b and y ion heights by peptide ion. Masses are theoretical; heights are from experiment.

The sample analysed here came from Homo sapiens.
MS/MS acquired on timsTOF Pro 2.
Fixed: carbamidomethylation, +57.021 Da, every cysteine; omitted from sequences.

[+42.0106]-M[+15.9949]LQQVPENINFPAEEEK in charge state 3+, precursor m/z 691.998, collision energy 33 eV
(276.155, 1584) = y2
(303.137, 4717) = b2
(303.142, 4905) = y5²⁺
(351.669, 6792) = y6²⁺
(405.198, 3774) = y3
(431.196, 7700) = b3
(534.241, 5210) = y4
(559.254, 4792) = b4
(605.278, 2793) = y5
(658.323, 2905) = b5
(660.309, 3887) = y11²⁺
(702.330, 10000) = y6
(708.836, 4265) = y12²⁺
(755.376, 2037) = b6
(758.370, 3245) = y13²⁺
(849.399, 4905) = y7
(886.429, 6982) = y15²⁺
(963.442, 4302) = y8
(998.461, 4038) = b8
(1111.545, 2227) = b9
(1416.664, 2944) = y12

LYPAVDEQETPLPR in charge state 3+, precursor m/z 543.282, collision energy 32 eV
(272.172, 1931) = y2
(277.155, 2649) = b2
(385.256, 1467) = y3
(482.309, 10000) = y4
(544.313, 2561) = b5
(583.356, 3489) = y5
(676.346, 2590) = y12²⁺
(712.399, 1931) = y6
(840.457, 1692) = y7
(969.500, 2590) = y8
(1183.595, 1647) = y10

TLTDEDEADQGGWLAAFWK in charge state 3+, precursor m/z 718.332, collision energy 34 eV
(333.192, 8101) = y2
(480.261, 10000) = y3
(551.298, 7764) = y4
(560.256, 4077) = b5
(582.303, 5308) = y10²⁺
(622.335, 5811) = y5
(675.283, 8213) = b6
(735.419, 6982) = y6
(804.326, 7988) = b7
(875.363, 6758) = b8
(921.498, 5864) = y7
(990.390, 2067) = b9
(1035.541, 2571) = y9
(1163.600, 3967) = y10
(1278.627, 6313) = y11

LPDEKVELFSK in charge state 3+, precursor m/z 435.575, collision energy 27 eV
(381.213, 4958) = y3
(406.213, 10000) = b7²⁺
(425.755, 7837) = y7²⁺
(455.214, 2668) = b4
(494.297, 4111) = y4
(547.790, 4915) = y9²⁺
(583.309, 2416) = b5
(596.316, 7500) = y10²⁺
(623.340, 4534) = y5
(722.408, 7329) = y6
(811.420, 4194) = b7
(850.503, 4448) = y7
(979.546, 593) = y8
(1094.573, 4280) = y9

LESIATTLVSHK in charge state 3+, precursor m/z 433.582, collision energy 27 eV
(243.134, 5459) = b2
(284.172, 4233) = y2
(330.166, 6475) = b3
(371.204, 2086) = y3
(428.748, 5151) = y8²⁺
(443.250, 4602) = b4
(470.272, 9937) = y4
(485.290, 5122) = y9²⁺
(514.287, 1381) = b5
(583.356, 5889) = y5
(684.404, 4968) = y6
(785.452, 2086) = y7
(856.489, 10000) = y8

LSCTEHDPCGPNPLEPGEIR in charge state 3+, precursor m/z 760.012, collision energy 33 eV
(288.203, 5571) = y2
(417.246, 4531) = y3
(455.753, 8188) = y8²⁺
(462.202, 4128) = b4
(512.775, 6812) = y9²⁺
(550.710, 4531) = b9²⁺
(561.301, 7485) = y10²⁺
(571.320, 9194) = y5
(579.221, 6006) = b10²⁺
(589.812, 5234) = y11²⁺
(684.769, 4800) = b12²⁺
(700.362, 8857) = y6
(718.354, 2383) = y13²⁺
(728.303, 3423) = b6
(733.295, 4229) = b13²⁺
(789.837, 4531) = b14²⁺
(813.446, 10000) = y7
(843.330, 772) = b7
(844.396, 2517) = y15²⁺
(854.359, 5303) = b15²⁺
(910.499, 8223) = y8
(940.383, 2214) = b8
(959.442, 4363) = y17²⁺
(1024.542, 3354) = y9
(1100.414, 2886) = b9
(1121.595, 973) = y10
(1157.435, 3926) = b10
(1368.531, 4666) = b12

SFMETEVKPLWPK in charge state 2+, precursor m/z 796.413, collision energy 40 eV
(366.148, 8154) = b3
(495.191, 5537) = b4
(543.329, 8154) = y4
(640.382, 6768) = y5
(725.281, 4255) = b6
(824.349, 6255) = b7
(867.545, 5024) = y7
(996.588, 3743) = y8
(1049.497, 10000) = b9
(1226.678, 4871) = y10
(1357.718, 7998) = y11

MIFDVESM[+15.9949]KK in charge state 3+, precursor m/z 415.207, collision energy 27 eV
(275.208, 6260) = y2
(369.197, 10000) = y6²⁺
(426.710, 6260) = y7²⁺
(500.244, 9272) = y8²⁺
(507.227, 5923) = b4
(509.275, 7427) = y4
(556.786, 8398) = y9²⁺
(638.318, 7427) = y5
(737.386, 8594) = y6
(852.413, 3835) = y7
(999.482, 3738) = y8

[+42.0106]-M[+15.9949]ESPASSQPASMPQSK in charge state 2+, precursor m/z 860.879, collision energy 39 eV
(234.145, 1046) = y2
(319.096, 6455) = b2
(362.203, 3818) = y3
(406.128, 4863) = b3
(459.256, 6548) = y4
(503.181, 5591) = b4
(574.218, 4773) = b5
(590.297, 4636) = y5
(661.250, 8135) = b6
(677.329, 10000) = y6
(845.419, 1864) = y8
(876.340, 8408) = b8
(1044.430, 3318) = b10
(1060.509, 1136) = y10
(1315.631, 7183) = y13

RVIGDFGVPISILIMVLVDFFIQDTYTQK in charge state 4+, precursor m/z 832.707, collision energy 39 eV
(376.219, 4102) = y3
(498.753, 1025) = y8²⁺
(527.806, 5679) = b10²⁺
(539.282, 4797) = y4
(541.309, 6079) = b5
(627.864, 10000) = b12²⁺
(640.330, 5239) = y5
(684.406, 3699) = b13²⁺
(688.378, 3845) = b6
(703.335, 7104) = y11²⁺
(740.948, 7178) = b14²⁺
(745.399, 5347) = b7
(755.357, 2930) = y6
(809.412, 2234) = y13²⁺
(844.468, 6851) = b8
(883.416, 4248) = y7
(996.500, 3259) = y8
(1019.592, 989) = b19²⁺
(1054.604, 4102) = b10
(1451.769, 2307) = y25²⁺

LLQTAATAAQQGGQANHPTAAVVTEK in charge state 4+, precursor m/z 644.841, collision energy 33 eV
(288.174, 4473) = y5²⁺
(355.234, 9419) = b3
(377.203, 6001) = y3
(456.282, 4106) = b4
(476.271, 8213) = y4
(527.319, 6685) = b5
(598.356, 5894) = b6
(619.330, 7002) = y12²⁺
(646.377, 4316) = y6
(699.404, 6841) = b7
(711.870, 6685) = y14²⁺
(740.381, 8105) = y15²⁺
(770.441, 5366) = b8
(804.410, 10000) = y16²⁺
(841.478, 3738) = b9
(868.440, 6475) = y17²⁺
(903.958, 5840) = y18²⁺
(915.515, 5630) = y9
(939.477, 4841) = y19²⁺
(990.001, 4580) = y20²⁺
(1025.519, 6157) = y21²⁺
(1052.573, 4790) = y10

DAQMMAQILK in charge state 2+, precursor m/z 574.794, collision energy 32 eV
(260.197, 2861) = y2
(315.130, 3325) = b3
(373.281, 4106) = y3
(446.170, 4207) = b4
(501.340, 4719) = y4
(572.377, 9927) = y5
(577.211, 3228) = b5
(648.248, 2347) = b6
(703.417, 10000) = y6
(776.307, 1980) = b7
(834.458, 7163) = y7
(889.391, 1541) = b8
(962.516, 2078) = y8
(1002.475, 1882) = b9